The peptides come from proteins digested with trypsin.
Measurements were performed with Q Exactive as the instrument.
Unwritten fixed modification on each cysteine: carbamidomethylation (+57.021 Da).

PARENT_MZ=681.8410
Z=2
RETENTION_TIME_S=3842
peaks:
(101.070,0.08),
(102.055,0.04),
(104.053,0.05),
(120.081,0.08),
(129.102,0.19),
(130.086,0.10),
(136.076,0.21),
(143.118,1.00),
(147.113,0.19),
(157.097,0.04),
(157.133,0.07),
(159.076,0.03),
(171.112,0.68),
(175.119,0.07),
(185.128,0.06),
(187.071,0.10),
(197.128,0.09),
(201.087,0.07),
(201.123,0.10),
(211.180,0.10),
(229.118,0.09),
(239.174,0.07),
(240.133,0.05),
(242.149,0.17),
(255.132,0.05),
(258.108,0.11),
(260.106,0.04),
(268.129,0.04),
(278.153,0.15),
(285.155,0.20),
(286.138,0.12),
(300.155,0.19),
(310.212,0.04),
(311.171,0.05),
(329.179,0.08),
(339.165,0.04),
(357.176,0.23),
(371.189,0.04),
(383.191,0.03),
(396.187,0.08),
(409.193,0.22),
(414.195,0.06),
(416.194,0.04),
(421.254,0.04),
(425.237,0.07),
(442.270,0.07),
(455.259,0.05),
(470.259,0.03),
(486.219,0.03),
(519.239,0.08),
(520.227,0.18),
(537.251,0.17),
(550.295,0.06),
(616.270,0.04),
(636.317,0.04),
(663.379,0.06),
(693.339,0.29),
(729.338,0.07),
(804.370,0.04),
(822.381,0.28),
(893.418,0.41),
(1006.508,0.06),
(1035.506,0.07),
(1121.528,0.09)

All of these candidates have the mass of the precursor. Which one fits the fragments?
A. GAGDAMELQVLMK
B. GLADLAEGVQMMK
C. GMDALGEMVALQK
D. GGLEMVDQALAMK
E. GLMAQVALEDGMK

GLADLAEGVQMMK, labeled B. Ion matches (b and y): 2 for A, 14 for B, 1 for C, 4 for D and 3 for E.

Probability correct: 99%
Identified fragments: {"101.07": "Q immonium", "102.06": "E immonium", "104.05": "M immonium", "129.10": "y1-H2O", "130.09": "y1-NH3", "143.12": "a2", "147.11": "y1", "157.10": "int. GV", "157.13": "int. LA-CO", "159.08": "int. AD-CO", "171.11": "b2", "185.13": "int. LA", "187.07": "int. AD", "201.09": "int. AE", "201.12": "int. DL-CO", "229.12": "int. DL", "242.15": "b3", "258.11": "int. AEG", "260.11": "int. QM", "268.13": "int. EGV-H2O", "278.15": "y2", "285.16": "int. GVQ", "286.14": "int. EGV", "300.16": "int. LAD", "329.18": "a4", "339.17": "b4-H2O", "357.18": "b4", "371.19": "int. ADLA", "409.19": "y3", "414.20": "int. EGVQ", "416.19": "int. GVQM", "470.26": "b5", "519.24": "y4-H2O", "520.23": "y4-NH3", "537.25": "y4", "636.32": "y5", "693.34": "y6", "804.37": "y7-H2O", "822.38": "y7", "893.42": "y8", "1006.51": "y9", "1121.53": "y10"}